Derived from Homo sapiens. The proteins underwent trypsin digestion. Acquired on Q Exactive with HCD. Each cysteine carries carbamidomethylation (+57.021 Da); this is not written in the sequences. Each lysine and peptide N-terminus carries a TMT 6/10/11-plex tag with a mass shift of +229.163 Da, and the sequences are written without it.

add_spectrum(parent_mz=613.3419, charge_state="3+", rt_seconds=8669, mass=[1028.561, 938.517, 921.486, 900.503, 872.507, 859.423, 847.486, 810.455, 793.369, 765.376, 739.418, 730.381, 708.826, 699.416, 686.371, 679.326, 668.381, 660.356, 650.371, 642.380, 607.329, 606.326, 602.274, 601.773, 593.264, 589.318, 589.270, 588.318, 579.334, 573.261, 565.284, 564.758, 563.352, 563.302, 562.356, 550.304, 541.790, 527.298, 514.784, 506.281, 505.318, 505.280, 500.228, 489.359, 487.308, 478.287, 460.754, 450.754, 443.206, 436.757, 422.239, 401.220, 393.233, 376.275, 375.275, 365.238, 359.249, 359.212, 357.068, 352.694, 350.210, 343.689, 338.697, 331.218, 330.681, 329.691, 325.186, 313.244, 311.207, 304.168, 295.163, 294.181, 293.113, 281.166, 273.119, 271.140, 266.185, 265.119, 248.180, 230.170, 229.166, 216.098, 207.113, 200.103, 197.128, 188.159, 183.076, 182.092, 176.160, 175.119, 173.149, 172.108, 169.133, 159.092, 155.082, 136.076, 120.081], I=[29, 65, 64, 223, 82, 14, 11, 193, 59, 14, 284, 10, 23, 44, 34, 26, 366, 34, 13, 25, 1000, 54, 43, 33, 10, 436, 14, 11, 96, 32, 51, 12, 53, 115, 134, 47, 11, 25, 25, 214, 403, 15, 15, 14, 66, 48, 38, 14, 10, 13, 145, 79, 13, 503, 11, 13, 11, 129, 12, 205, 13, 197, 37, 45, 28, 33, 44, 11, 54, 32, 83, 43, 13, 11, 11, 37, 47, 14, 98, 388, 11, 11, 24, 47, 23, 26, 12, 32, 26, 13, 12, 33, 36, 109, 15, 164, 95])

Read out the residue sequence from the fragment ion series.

Precursor at m/z 613.3419 and 3+, hence neutral mass 1837.004 Da.

y ions, from the C-terminus, starting at water plus a proton (19.018):
y1 376.275: +357.257 = K(+229.16)
y2 505.318: +129.043 = tentatively E
y3 668.381: +163.063 = Y
y4 739.418: +71.037 = A
y5 810.455: +71.037 = A
y6 938.517: +128.062 = Q
MH+ exceeds the last y ion by 899.49, corresponding to a stretch that the mass alone does not identify

b ions in order from the N-terminus, measured from a proton (1.007):
b1 359.212: +358.205 = E with the terminal +229.16
b2 506.281: +147.069 = F
b3 607.329: +101.048 = T
b 900.503: +293.174 = possibly H + R
b 1028.561: +128.058 = Q

Reading, N- to C-terminus: EFT[293.174 Da]QAAY[129.043 Da]K (unresolved stretches are given as masses).

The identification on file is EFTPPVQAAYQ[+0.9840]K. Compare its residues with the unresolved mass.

- PPV: calculated 293.174, observed 293.174
- Q[+0.9840]: calculated 129.043, observed 129.043
Peptide mass: 1837.003 Da (calculated).

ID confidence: very strong
Explained peaks:
- 120.081: immonium F
- 136.076: immonium Y
- 169.133: internal-PV-CO
- 172.108: internal-QA-CO
- 197.128: internal-PV
- 200.103: internal-QA
- 230.170: cleaved tag
- 265.119: internal-YQ[+0.9840]-CO
- 271.140: internal-QAA
- 293.113: internal-YQ[+0.9840]
- 294.181: internal-PPV
- 325.186: internal-PVQ
- 331.218: a1+
- 359.212: b1+
- 359.249: y1-NH3+
- 376.275: y1+
- 422.239: internal-PPVQ
- 478.287: a2+
- 487.308: y2-H2O+
- 505.318: y2+
- 506.281: b2+
- 579.334: a3+
- 589.318: b3-H2O+
- 607.329: b3+
- 650.371: y3-H2O+
- 668.381: y3+
- 686.371: b4-H2O+
- 739.418: y4+
- 810.455: y5+
- 872.507: a6+
- 900.503: b6+
- 921.486: y6-NH3+
- 938.517: y6+
- 1028.561: b7+